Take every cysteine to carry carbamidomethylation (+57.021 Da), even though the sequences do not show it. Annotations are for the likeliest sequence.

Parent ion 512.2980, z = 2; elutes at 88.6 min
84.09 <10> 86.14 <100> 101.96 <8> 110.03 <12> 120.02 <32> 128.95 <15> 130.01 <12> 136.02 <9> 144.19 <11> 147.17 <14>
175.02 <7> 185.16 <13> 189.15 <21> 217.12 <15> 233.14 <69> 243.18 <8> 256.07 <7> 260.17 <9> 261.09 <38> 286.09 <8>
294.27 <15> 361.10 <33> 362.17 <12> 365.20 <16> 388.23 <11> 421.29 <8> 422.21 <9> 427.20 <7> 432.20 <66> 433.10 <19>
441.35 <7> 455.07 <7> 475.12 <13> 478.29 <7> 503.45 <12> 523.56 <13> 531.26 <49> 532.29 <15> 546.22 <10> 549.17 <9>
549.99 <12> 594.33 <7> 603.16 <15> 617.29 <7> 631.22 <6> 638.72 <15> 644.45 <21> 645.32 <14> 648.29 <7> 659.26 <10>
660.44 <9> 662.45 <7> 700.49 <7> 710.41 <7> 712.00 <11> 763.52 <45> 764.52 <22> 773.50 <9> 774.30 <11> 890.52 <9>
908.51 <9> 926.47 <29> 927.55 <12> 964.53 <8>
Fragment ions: 86.14 (Imm-L/I); 120.02 (Imm-F); 136.02 (Imm-Y); 147.17 (y1); 233.14 (a2); 243.18 (b2-H2O); 261.09 (b2); 294.27 (y2); 365.20 (y3); 475.12 (b4); 478.29 (y4); 503.45 (precursor-H2O(2+)); 546.22 (b5); 549.17 (y5); 631.22 (a6); 659.26 (b6); 662.45 (y6); 763.52 (y7); 764.52 (y7 M+1); 908.51 (y8-H2O); 926.47 (y8); 927.55 (y8 M+1)
Best hit: PYTLALAFK
Posterior probability: 99%
Close rivals: none close
Modifications: none; Molecular formula: C51H78N10O12; Error: +1.3 ppm; Explained intensity: 46%; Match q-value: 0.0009; Observed mass: 1022.581 Da

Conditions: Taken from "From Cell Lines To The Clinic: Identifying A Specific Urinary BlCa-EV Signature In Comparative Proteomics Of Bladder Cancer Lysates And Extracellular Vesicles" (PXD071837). Sample species: Homo sapiens. The protein sample was treated with trypsin for digestion. Fragmentation was carried out by HCD, with Orbitrap Eclipse as the instrument. Expect fragment mass errors of up to 0.5 m/z.